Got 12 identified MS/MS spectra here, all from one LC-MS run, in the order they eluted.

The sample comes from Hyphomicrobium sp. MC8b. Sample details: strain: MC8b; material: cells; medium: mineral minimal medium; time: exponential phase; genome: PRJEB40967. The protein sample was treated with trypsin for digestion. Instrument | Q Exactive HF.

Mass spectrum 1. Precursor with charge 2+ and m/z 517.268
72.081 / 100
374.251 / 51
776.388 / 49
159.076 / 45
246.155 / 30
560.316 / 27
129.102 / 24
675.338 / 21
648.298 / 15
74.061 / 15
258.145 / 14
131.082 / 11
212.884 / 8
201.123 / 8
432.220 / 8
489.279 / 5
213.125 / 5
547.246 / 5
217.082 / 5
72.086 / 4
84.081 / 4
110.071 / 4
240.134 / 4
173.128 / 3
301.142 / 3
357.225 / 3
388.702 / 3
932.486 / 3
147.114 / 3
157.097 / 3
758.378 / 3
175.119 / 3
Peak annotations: y1 at 147.11, y3 at 374.25, y4 at 489.28, y5 at 560.32, y6 at 675.34, y7 at 776.39, y7 2+ at 388.70, b2 at 159.08, b3 at 258.15, y1-H2O at 129.10, y3-NH3 at 357.23, y7-H2O at 758.38, b3-H2O at 240.13, a2 at 131.08, VT-CO internal at 173.13, VT internal at 201.12, TD internal at 217.08, V immonium at 72.08, T immonium at 74.06, K-NH3 immonium at 84.08
Best candidate: ASVTDADARK (confidence 0.99)
Chemical formula: C41H72N14O17
Calculated monoisotopic mass: 1032.5200 Da
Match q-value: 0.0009

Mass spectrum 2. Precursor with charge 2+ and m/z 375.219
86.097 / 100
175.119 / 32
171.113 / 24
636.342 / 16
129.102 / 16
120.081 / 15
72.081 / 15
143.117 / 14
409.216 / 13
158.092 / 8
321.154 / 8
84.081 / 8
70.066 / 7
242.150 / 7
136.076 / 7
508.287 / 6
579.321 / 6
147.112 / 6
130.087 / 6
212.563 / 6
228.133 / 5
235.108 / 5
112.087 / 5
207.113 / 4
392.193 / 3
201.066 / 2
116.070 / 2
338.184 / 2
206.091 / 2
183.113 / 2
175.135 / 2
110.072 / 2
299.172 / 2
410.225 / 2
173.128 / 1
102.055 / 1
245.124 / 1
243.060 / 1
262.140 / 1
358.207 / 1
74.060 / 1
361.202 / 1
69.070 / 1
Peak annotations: y1 at 175.12, y2 at 338.18, y3 at 409.22, y4 at 508.29, y5 at 579.32, y6 at 636.34, b2 at 171.11, b3 at 242.15, y1-NH3 at 158.09, y2-NH3 at 321.15, y3-NH3 at 392.19, a2 at 143.12, AY-CO internal at 207.11, GAV internal at 228.13, AY internal at 235.11, GAVA internal at 299.17, V immonium at 72.08, L/I immonium at 86.10, R-NH3 immonium at 112.09, Y immonium at 136.08
Best candidate: LGAVAYR (confidence 0.99)
Chemical formula: C34H56N10O9
Calculated monoisotopic mass: 748.4232 Da
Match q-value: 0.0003

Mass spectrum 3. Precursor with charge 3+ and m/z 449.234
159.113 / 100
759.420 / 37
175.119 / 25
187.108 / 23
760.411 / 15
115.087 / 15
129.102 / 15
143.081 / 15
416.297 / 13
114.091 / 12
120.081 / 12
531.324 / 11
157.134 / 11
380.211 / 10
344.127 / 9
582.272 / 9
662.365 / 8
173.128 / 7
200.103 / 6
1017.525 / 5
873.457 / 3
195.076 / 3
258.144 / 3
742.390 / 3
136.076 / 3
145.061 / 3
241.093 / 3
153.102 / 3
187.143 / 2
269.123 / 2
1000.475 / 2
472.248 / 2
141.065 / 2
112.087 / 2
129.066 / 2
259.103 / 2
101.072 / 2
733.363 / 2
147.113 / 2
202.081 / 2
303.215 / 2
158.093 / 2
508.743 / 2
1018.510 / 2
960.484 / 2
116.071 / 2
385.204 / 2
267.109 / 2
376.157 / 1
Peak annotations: y1 at 175.12, y2 at 303.22, y3 at 416.30, y4 at 531.32, y5 at 662.37, y6 at 759.42, y6 2+ at 380.21, y7 at 873.46, y8 at 960.48, b2 at 187.11, b3 at 258.14, y1-NH3 at 158.09, y6-NH3 at 742.39, a2 at 159.11, AG-CO internal at 101.07, AA-CO internal at 115.09, AG internal at 129.07, AA internal at 143.08, GS internal at 145.06, AAG internal at 200.10, SN internal at 202.08, GSN-H2O internal at 241.09, GSN internal at 259.10, PMD internal at 344.13, R-NH3 immonium at 112.09
Best candidate: SVAAGSNPMDLKR (confidence 0.99)
Chemical formula: C55H96N18O19S
Calculated monoisotopic mass: 1344.6820 Da
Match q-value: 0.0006

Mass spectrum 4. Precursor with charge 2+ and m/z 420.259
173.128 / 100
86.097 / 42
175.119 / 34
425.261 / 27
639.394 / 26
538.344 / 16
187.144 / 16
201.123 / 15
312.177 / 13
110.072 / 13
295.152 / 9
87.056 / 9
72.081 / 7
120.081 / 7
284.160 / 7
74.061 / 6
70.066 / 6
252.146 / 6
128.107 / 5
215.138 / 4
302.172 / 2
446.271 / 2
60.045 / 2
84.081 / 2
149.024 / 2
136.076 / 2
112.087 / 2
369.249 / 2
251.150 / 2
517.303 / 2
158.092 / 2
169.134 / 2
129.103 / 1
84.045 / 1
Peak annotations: y1 at 175.12, y2 at 312.18, y3 at 425.26, y4 at 538.34, y5 at 639.39, b2 at 201.12, b3 at 302.17, y1-NH3 at 158.09, y2-NH3 at 295.15, b3-H2O at 284.16, a1 at 60.05, a2 at 173.13, LT-CO internal at 187.14, LT internal at 215.14, IH internal at 251.15, T immonium at 74.06, L/I immonium at 86.10, H immonium at 110.07, R-NH3 immonium at 112.09
Best candidate: SLTLIHR (confidence 0.99)
Chemical formula: C37H66N12O10
Calculated monoisotopic mass: 838.5025 Da
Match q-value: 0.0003

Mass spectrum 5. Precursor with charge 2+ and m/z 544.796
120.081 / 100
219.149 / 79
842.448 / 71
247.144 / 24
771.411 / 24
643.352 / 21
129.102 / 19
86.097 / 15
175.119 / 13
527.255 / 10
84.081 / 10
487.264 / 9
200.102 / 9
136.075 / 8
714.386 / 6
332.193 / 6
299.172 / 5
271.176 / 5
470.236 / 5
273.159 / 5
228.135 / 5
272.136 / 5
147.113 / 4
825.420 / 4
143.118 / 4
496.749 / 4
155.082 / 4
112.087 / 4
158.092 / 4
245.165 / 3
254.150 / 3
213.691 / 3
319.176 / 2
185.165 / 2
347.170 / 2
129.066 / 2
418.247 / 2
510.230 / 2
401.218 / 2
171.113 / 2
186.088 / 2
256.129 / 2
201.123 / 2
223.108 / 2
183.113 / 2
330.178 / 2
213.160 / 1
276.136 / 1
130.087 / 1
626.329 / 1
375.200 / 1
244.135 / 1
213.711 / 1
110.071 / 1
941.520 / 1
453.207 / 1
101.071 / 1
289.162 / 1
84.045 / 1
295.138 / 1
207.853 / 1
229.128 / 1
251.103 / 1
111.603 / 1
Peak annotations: y1 at 175.12, y2 at 289.16, y4 at 487.26, y6 at 643.35, y7 at 714.39, y8 at 771.41, y9 at 842.45, y10 at 941.52, b2 at 247.14, b4 at 375.20, y1-NH3 at 158.09, y2-NH3 at 272.14, y4-NH3 at 470.24, y5-NH3 at 527.26, y6-NH3 at 626.33, y9-NH3 at 825.42, a2 at 219.15, AG-CO internal at 101.07, AG internal at 129.07, VA-CO internal at 143.12, GP internal at 155.08, VA internal at 171.11, AGA internal at 200.10, VAG internal at 228.14, VGP internal at 254.15, GPT internal at 256.13, VAGA internal at 299.17, R-NH3 immonium at 112.09, F immonium at 120.08
Best candidate: FVAGAVGPTNR (confidence 0.99)
Chemical formula: C48H77N15O14
Calculated monoisotopic mass: 1087.5774 Da
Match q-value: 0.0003

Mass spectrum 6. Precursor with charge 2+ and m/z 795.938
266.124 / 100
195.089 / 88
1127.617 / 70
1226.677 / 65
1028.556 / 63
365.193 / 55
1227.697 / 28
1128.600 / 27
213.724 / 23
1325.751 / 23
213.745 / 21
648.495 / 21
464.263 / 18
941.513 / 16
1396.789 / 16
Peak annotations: y10 at 941.51, y11 at 1028.56, y12 at 1127.62, y13 at 1226.68, y14 at 1325.75, y15 at 1396.79, b2 at 195.09, b3 at 266.12, b4 at 365.19, b5 at 464.26
Best candidate: GHAVVVSGPALQTGAAR (confidence 0.90)
Chemical formula: C68H115N23O21
Calculated monoisotopic mass: 1589.8638 Da
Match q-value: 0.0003

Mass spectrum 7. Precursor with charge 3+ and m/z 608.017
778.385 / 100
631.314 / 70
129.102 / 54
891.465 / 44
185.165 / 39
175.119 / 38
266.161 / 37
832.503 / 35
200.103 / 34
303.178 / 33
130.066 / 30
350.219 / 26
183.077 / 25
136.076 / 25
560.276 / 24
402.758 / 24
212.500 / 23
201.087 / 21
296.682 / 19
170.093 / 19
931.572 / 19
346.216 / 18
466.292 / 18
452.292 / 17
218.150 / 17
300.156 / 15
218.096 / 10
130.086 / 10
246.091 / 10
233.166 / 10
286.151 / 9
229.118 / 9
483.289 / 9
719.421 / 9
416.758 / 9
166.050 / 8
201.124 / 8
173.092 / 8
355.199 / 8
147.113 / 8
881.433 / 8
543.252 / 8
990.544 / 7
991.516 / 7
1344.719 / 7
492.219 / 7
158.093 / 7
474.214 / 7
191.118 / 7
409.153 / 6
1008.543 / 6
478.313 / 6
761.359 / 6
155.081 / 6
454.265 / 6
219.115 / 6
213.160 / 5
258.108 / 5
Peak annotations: y1 at 175.12, y2 at 303.18, y4 at 560.28, y5 at 631.31, y6 at 778.39, y7 at 891.47, y8 at 990.54, y12 at 1344.72, b2 at 213.16, b3 at 350.22, b4 at 478.31, b7 at 719.42, b8 at 832.50, b8 2+ at 416.76, b9 at 931.57, b9 2+ at 466.29, y1-NH3 at 158.09, y2-NH3 at 286.15, y4-NH3 at 543.25, y6-NH3 at 761.36, a2 at 185.17, AQ internal at 200.10, QE internal at 258.11, HK internal at 266.16, PSGI internal at 355.20, PSGIV internal at 454.27
Best candidate: LVHKPSGIVIFAQEQR (confidence 0.99)
Chemical formula: C83H136N24O22
Calculated monoisotopic mass: 1821.0261 Da
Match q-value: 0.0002

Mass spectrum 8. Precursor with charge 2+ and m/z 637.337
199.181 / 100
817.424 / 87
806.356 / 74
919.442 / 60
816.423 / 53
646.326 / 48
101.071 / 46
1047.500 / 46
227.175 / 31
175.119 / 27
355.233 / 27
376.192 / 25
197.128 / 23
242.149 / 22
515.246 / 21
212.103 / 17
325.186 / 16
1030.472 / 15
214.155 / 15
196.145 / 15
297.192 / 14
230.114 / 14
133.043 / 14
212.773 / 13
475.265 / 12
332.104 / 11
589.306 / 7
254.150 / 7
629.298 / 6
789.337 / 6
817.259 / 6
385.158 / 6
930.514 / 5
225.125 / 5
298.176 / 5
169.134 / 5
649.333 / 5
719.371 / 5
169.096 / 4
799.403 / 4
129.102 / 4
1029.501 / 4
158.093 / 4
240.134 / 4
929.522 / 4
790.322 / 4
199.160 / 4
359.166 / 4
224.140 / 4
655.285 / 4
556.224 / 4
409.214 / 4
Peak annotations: y1 at 175.12, y3 at 376.19, y4 at 475.27, y5 at 589.31, y6 at 646.33, y7 at 806.36, y8 at 919.44, y9 at 1047.50, b2 at 227.18, b3 at 355.23, y1-NH3 at 158.09, y3-NH3 at 359.17, y6-NH3 at 629.30, y7-NH3 at 789.34, y9-NH3 at 1030.47, y9-H2O 2+ at 515.25, a2 at 199.18, IQ-CO internal at 214.16, IQ internal at 242.15, C[+57.0215]GN internal at 332.10, Q immonium at 101.07, C(cam) immonium at 133.04
Best candidate: LIQLC[+57.0215]GNVSNR (confidence 0.99)
Chemical formula: C52H92N18O17S
Calculated monoisotopic mass: 1272.6609 Da
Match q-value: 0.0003

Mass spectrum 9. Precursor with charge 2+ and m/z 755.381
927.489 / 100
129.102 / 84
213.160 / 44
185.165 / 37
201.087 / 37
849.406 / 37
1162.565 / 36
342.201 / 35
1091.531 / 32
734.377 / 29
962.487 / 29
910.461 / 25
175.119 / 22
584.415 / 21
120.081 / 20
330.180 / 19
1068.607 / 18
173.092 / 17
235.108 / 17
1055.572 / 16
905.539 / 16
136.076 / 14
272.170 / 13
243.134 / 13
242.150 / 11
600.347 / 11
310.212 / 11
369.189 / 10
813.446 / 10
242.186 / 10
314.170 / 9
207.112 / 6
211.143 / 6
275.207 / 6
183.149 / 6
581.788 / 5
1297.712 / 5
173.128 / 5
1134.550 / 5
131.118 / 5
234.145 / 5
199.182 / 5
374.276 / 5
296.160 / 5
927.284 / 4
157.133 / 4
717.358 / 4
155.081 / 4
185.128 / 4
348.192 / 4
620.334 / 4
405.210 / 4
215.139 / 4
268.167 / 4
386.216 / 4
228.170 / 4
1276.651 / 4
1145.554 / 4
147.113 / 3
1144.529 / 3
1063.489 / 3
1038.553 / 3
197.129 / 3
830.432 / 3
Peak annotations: y1 at 175.12, y3 at 405.21, y5 at 620.33, y6 at 734.38, y7 at 849.41, y8 at 962.49, y9 at 1091.53, y10 at 1162.57, y10 2+ at 581.79, b2 at 235.11, b3 at 348.19, y6-NH3 at 717.36, y10-NH3 at 1145.55, b3-H2O at 330.18, a2 at 207.11, IAE-H2O internal at 296.16, IAE internal at 314.17, F immonium at 120.08
Best candidate: FSIAEIDNSKTER (confidence 0.99)
Chemical formula: C64H104N18O24
Calculated monoisotopic mass: 1508.7471 Da
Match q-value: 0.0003

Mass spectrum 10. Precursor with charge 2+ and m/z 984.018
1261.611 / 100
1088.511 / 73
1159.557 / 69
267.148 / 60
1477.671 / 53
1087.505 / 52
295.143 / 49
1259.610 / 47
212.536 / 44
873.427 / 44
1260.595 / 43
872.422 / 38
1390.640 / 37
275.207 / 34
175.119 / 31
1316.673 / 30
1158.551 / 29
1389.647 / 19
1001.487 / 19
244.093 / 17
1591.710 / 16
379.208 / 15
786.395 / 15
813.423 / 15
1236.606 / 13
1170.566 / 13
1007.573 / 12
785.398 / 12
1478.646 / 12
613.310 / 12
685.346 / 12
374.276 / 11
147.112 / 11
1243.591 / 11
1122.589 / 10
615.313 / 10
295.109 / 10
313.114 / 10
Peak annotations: y1 at 147.11, y2 at 275.21, y3 at 374.28, y8 at 1007.57, y9 at 1122.59, y11 at 1316.67, b2 at 295.14, b10 at 1236.61, a2 at 267.15
Best candidate: FFIDKGHDYIIDEVKK (confidence 0.99)
Chemical formula: C93H139N21O26
Calculated monoisotopic mass: 1966.0200 Da
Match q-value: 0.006

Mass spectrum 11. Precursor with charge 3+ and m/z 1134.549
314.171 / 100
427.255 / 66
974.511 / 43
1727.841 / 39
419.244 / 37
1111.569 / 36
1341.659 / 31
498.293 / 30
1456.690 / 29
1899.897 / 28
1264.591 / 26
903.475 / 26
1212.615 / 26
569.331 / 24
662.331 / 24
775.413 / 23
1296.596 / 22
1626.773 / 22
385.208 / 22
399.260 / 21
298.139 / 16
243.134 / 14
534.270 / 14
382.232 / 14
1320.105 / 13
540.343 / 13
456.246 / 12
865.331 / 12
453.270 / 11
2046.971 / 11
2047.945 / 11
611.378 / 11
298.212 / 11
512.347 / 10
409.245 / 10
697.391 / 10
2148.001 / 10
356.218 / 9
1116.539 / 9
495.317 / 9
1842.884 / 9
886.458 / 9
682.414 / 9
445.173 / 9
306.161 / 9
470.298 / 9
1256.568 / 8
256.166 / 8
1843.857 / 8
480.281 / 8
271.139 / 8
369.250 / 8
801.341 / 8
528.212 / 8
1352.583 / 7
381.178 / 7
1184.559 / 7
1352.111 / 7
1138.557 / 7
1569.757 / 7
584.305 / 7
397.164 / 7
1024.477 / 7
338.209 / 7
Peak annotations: y2 at 306.16, y3 at 419.24, y4 at 534.27, y5 at 662.33, y6 at 775.41, y7 at 903.48, y8 at 974.51, y9 at 1111.57, y10 at 1212.62, y11 at 1341.66, y12 at 1456.69, y13 at 1569.76, y14 at 1626.77, y15 at 1727.84, y16 at 1842.88, y17 at 1899.90, y18 at 2046.97, y19 at 2148.00, y7-NH3 at 886.46, LIA internal at 298.21, ELI-H2O internal at 338.21, ELI internal at 356.22, ELIA internal at 427.26
Best candidate: LGELIAVQPDAM[+15.9949]TFGDTGLDETHAQIQDLMR (confidence 0.98)
Chemical formula: C145H233N39O51S2
Calculated monoisotopic mass: 3400.6279 Da
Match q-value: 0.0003

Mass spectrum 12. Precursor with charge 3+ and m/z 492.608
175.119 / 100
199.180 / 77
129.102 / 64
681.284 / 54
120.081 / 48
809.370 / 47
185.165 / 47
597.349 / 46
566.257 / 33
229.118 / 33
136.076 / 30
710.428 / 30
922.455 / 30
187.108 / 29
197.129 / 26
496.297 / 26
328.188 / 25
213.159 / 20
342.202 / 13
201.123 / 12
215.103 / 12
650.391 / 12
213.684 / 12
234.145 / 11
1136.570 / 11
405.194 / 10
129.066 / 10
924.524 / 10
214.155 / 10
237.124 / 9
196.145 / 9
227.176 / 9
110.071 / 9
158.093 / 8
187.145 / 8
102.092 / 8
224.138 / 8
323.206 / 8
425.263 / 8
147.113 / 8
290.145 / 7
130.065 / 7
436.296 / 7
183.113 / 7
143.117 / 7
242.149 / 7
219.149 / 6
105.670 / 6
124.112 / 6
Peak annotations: y1 at 175.12, y2 at 290.15, y4 at 566.26, y5 at 681.28, y6 at 809.37, y6 2+ at 405.19, y7 at 922.46, y9 at 1136.57, b2 at 227.18, y1-NH3 at 158.09, a2 at 199.18, VI-CO internal at 185.17, DV-CO internal at 187.11, LD-CO internal at 201.12, VI internal at 213.16, DV internal at 215.10, LD internal at 229.12, LDV internal at 328.19, LLD internal at 342.20, F immonium at 120.08
Best candidate: LLLDVIKDEFDR (confidence 0.99)
Chemical formula: C67H110N16O21
Calculated monoisotopic mass: 1474.8031 Da
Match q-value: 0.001